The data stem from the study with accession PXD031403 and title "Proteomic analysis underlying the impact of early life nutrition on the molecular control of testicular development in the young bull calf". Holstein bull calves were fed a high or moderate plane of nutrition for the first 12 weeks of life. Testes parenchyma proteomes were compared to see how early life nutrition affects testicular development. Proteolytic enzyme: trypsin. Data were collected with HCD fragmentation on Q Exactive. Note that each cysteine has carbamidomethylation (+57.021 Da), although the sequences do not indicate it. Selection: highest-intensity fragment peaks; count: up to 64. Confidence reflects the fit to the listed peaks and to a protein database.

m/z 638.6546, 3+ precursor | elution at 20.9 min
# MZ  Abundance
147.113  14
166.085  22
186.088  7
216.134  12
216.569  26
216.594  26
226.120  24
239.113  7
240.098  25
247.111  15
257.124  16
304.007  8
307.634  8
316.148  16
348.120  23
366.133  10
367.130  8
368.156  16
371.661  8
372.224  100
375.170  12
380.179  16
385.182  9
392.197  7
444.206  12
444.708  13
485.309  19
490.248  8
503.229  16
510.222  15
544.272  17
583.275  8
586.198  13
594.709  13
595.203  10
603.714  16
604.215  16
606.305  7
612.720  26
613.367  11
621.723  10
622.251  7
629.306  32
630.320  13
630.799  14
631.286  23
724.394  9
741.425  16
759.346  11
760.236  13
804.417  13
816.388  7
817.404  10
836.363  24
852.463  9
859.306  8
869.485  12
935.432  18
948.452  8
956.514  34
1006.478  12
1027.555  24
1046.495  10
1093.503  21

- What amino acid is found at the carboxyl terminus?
  K = lysine.

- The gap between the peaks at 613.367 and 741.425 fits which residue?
  Gap 128.058: glutamine (Q), residue mass 128.059.

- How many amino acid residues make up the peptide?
  Peptide length = 16 residues.

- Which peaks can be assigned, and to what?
  m/z 147.113: y1
m/z 247.111: b2
m/z 372.224: y3
m/z 375.170: b3
m/z 385.182: internal-QQQ
m/z 485.309: y4
m/z 503.229: b4
m/z 613.367: y5
m/z 631.286: b5
m/z 724.394: y6-NH3
m/z 741.425: y6
m/z 759.346: b6
m/z 852.463: y7-NH3
m/z 869.485: y7
m/z 956.514: y8
m/z 1027.555: y9

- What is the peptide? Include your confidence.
  * VM[+15.9949]QQQQQASQQQLPQK	near certain, 99%